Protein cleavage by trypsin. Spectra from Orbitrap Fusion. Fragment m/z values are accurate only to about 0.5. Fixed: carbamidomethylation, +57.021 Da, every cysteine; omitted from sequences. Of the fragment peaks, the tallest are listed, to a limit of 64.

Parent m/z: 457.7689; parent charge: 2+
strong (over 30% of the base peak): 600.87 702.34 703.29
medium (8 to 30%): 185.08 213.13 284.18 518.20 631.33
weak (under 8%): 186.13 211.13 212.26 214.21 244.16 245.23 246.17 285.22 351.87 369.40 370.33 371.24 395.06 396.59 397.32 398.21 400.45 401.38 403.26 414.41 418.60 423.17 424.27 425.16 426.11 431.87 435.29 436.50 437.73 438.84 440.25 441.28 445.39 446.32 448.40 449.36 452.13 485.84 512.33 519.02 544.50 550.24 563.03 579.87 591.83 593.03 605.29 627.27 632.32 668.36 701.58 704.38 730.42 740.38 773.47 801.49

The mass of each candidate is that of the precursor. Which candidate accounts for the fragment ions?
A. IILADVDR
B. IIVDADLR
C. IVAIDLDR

The answer is C.

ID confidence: very high, 99%
Fragment ions: 185.08 -> a2; 213.13 -> b2; 284.18 -> b3; 397.32 -> b4; 398.21 -> b4 isotope; 403.26 -> y3; 518.20 -> y4; 519.02 -> y4 isotope; 631.33 -> y5; 632.32 -> y5 isotope; 702.34 -> y6; 703.29 -> y6 isotope; 801.49 -> y7